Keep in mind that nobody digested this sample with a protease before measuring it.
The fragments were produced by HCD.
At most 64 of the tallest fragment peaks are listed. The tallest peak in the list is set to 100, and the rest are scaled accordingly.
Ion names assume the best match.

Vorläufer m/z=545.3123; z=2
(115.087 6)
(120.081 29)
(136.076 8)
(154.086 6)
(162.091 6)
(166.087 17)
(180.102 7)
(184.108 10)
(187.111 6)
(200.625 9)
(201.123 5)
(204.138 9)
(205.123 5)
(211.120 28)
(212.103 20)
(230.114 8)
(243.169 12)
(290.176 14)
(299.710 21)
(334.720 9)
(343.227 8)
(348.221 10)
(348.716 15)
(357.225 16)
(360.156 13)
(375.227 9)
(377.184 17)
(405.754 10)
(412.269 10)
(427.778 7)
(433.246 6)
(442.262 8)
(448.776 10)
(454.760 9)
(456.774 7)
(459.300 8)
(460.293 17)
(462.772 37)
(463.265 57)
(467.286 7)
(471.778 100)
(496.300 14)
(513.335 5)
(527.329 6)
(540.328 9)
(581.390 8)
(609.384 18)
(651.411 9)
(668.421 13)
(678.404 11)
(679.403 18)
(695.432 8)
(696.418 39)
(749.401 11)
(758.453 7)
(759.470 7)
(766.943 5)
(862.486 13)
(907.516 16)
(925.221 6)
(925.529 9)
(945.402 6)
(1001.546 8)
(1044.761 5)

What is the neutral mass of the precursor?
A neutral mass of 1088.610 Da follows from (m/z − 1.00728) × 2.

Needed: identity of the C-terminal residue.
F = phenylalanine.

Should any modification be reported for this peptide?
Nope.

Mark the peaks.
166.087: y1+
749.401: y6+
862.486: y7+
412.269: b4+
540.328: b5+
696.418: b6+
348.716: b6++
462.772: b8++
1001.546: y8-NH3+
211.120: b2-NH3+
678.404: b6-H2O+
679.403: b6-NH3+
907.516: b8-NH3+
120.081: F immonium

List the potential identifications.
1. ARLAQRIDF	99%

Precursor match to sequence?
The theoretical m/z is 545.3118, which gives an error of +0.9 ppm.

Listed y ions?
y1, y6 and y7.

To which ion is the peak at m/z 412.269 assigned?
The ion b4+ accounts for m/z 412.269: the first 4 residues (ARLA), charge 1+.